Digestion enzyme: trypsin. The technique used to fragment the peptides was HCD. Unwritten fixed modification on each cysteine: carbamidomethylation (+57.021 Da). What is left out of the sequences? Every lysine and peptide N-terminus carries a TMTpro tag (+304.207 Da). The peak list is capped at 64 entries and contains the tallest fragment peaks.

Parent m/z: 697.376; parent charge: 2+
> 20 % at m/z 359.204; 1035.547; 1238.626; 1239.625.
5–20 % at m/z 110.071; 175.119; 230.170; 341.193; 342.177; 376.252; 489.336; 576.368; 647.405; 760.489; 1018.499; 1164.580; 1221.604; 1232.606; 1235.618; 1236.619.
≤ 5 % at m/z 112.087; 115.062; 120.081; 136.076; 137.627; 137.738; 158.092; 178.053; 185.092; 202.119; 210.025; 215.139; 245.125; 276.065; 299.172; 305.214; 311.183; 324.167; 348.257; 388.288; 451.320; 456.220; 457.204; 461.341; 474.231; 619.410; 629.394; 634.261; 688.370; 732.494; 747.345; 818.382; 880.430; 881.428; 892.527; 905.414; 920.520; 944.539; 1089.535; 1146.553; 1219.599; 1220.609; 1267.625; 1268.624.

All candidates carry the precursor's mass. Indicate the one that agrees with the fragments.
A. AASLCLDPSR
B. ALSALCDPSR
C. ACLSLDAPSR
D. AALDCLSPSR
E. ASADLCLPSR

B, sequence ALSALCDPSR. Matching b and y ions: 9 for A, 15 for B, 5 for C, 6 for D and 5 for E.

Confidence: high
Fragment annotation: y1 (175.119), y3 (359.204), y4 (474.231), y5 (634.261), y6 (747.345), y7 (818.382), y8 (905.414), y9 (1018.499), b1 (376.252), b2 (489.336), b3 (576.368), b4 (647.405), b5 (760.489), b6 (920.520), b7 (1035.547), y1-17 (158.092), y2-17 (245.125), y3-18 (341.193), y3-17 (342.177), y4-18 (456.220), y4-17 (457.204), b4-18 (629.394), a1 (348.257), a2 (461.341), a4 (619.410), a5 (732.494), a6 (892.527), prec-18^2+ (688.370), PS internal (185.092), CD internal (276.065), immonium R-17 (112.087), tag ion (305.214)